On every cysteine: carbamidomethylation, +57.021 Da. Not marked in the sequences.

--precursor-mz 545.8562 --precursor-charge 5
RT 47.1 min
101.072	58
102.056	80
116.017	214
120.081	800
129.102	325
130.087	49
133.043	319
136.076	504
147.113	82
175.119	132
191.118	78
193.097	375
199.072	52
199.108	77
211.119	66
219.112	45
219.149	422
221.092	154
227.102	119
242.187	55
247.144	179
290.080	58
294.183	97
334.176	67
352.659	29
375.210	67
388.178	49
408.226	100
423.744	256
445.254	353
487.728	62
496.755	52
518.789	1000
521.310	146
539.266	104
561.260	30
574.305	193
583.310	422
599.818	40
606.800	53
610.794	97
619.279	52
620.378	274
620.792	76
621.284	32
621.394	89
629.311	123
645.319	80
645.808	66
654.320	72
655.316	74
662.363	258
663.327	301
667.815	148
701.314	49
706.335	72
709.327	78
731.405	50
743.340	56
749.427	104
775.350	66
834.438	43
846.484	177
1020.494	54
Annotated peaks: 175.12 -> y1 +R, 662.36 -> y5, 445.25 -> y7++ +AR, 518.79 -> y8++ +F, 583.31 -> y9++ +E, 663.33 -> y10++ +C, 743.34 -> y11++ +C, 221.09 -> b2 +GY, 334.18 -> b3 +L, 706.34 -> b6 +KED, 834.44 -> b7 +K, 539.27 -> b9++ +QD, 620.79 -> b10++ +Y, 775.35 -> b18+++, 574.31 -> y9-H2O++, 654.32 -> y10-H2O++, 193.10 -> a2, 191.12 -> internal FA-CO, 219.11 -> internal FA, 242.19 -> internal LK, 290.08 -> internal CE, 101.07 -> imm. Q, 102.06 -> imm. E, 120.08 -> imm. F, 133.04 -> imm. C(cam), 136.08 -> imm. Y
Top hit: GYLKEDKQDYCCEFARPYINR - 0.99
Modifications: only the fixed ones
Mass error: +0.8 ppm
Share of listed intensity explained: 58%
Bond coverage: 13 of 20
From protein: Spore coat associated protein JA (CotJA) (CD630_05960, Q189D6)
Neutral mass: 2724.245 Da

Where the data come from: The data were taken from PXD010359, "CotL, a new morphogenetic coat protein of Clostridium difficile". The biological source of the sample is Clostridioides difficile 630. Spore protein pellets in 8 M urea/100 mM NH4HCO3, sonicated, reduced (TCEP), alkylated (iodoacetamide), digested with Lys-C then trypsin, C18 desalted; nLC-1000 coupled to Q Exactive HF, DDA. The sample: strain: 630; material: spores; extract: total spore proteins, urea 8 M. The enzyme used for digestion was trypsin. Fragmentation: HCD; instrument: Q Exactive HF.